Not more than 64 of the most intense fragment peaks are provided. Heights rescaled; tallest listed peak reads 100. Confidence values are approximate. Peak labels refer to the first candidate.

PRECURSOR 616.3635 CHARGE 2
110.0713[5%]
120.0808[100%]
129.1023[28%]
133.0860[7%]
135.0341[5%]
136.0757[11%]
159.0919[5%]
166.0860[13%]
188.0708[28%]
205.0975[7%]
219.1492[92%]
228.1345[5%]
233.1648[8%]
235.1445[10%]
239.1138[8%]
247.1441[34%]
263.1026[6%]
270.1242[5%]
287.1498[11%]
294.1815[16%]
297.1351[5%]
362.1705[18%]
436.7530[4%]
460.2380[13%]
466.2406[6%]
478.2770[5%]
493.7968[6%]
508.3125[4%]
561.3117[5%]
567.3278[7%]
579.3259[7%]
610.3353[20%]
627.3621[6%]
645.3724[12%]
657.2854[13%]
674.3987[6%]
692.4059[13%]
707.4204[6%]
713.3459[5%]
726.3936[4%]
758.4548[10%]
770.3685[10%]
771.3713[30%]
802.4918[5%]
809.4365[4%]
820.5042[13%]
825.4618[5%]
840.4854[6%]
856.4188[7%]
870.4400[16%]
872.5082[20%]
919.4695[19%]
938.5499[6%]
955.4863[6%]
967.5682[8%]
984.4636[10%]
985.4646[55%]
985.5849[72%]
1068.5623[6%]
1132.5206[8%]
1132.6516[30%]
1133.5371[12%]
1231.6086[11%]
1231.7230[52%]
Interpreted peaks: y1 +F (166.0860), y2 +K (294.1815), y4 +TL (508.3125), y5 +H (645.3724), y6 +L (758.4548), y7^2+ +N (436.7530), y8 +L (985.5849), y9 +F (1132.6516), b2 +VF (247.1441), b7 (825.4618), b8 +L (938.5499), y5-H2O (627.3621), y8-H2O (967.5682), a2 (219.1492), parent (1231.7230), int. LN (228.1345), int. HT (239.1138), int. NLHT (466.2406), int. LNLH (478.2770), immonium H (110.0713), immonium F (120.0808)
ID: VFLNLHTLKF (prob. 99%)
Modifications: none; Monoisotopic mass: 1230.7125 Da; Matched intensity: 50%; Bond coverage: 9 of 9; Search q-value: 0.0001; Neutral mass: 1230.712 Da; Residues whose order the peaks leave open: none

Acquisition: The material is from Homo sapiens. Conditions of this sample: material: primary tumor tissue (sigmoid colon); clinical group: colon adenocarcinoma; extract: HLA class I peptides (W6/32 immunoprecipitation). The analysis was done without digesting the sample with a protease. Spectra from Orbitrap Ascend.